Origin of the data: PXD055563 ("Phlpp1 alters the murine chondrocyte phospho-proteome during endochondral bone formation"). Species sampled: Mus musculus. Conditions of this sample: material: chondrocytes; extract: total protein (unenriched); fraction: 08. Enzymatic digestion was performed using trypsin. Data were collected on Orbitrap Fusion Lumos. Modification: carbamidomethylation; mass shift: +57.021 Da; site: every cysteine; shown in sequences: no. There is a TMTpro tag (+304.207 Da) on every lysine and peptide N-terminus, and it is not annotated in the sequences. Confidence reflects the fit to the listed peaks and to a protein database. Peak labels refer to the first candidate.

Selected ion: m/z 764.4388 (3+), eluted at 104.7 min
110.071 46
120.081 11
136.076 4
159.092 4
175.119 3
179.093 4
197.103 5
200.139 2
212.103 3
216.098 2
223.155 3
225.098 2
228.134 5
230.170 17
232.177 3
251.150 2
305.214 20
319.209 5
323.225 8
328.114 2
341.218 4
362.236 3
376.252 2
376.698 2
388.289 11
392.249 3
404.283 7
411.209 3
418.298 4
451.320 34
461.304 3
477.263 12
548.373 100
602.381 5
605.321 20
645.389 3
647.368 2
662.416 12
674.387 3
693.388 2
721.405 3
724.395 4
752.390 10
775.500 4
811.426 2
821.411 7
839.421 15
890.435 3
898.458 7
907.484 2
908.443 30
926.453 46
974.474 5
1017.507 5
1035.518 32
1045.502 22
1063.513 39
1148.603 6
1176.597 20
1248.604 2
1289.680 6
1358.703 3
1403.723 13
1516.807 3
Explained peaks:
  451.32 y1
  548.37 y2
  662.42 y3
  775.50 y4
  362.24 b1
  477.26 b2
  605.32 b3
  752.39 b4
  839.42 b5
  926.45 b6
  1063.51 b7
  1176.60 b8
  1289.68 b9
  1403.72 b10
  1516.81 b11
  645.39 y3-NH3
  821.41 b5-H2O
  908.44 b6-H2O
  1045.50 b7-H2O
  724.40 a4
  811.43 a5
  898.46 a6
  1035.52 a7
  1148.60 a8
  197.10 int. SH-CO
  200.14 int. IN-CO
  212.10 int. NP
  223.16 int. HL-CO
  225.10 int. SH
  228.13 int. IN
  251.15 int. HL
  341.22 int. LIN
  110.07 imm. H
  120.08 imm. F
  305.21 cleaved tag
Possible sequences:
- GDQFSSHLINLLNPK [confident]
Mods: only the fixed ones
Elemental formula: C91[13C]14H169N23[15N]4O29
Theoretical neutral mass: 2290.2931 Da
Precursor error: +0.7 ppm
Explained intensity: 82%
Bonds covered: 14 of 14
Protein: Phospholipase A-2-activating protein (Plaa, P27612)
Protein positions: 635-649
Organism: Mus musculus
Neutral mass: 2290.295 Da